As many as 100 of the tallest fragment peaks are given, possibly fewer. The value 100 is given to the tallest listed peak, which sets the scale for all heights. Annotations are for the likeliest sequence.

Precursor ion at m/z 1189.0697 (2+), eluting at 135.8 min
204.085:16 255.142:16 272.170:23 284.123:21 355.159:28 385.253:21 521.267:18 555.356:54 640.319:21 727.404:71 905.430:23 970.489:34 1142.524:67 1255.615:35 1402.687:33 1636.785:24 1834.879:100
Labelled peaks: 272.170 y2; 385.253 y3; 555.356 y5; 727.404 y7; 970.489 y9; 1142.524 y11; 1255.615 y12; 1402.687 y13; 1636.785 y15; 1834.879 y17; 355.159 b4; 255.142 y2-NH3; 284.123 PGE internal
Candidate peptides:
1. APGESTPTSFFIGDQDGDAVLPR - 99%
PTMs: none
Chemical formula: C104H157N27O37
Calculated monoisotopic mass: 2376.1234 Da
Mass error: +0.6 ppm
Bond coverage: 11 of 22
Neutral mass: 2376.125 Da

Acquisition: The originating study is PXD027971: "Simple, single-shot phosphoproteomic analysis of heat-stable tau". The study covers Macaca mulatta and Rattus norvegicus. Experimental condition: material: dorsolateral prefrontal cortex; time: 19.5 years of age; age group: aged, low tau phosphorylation; extract: heat-stable fraction, total lysate (unenriched). The peptides come from proteins digested with trypsin. The experiment used Q Exactive as its mass spectrometer.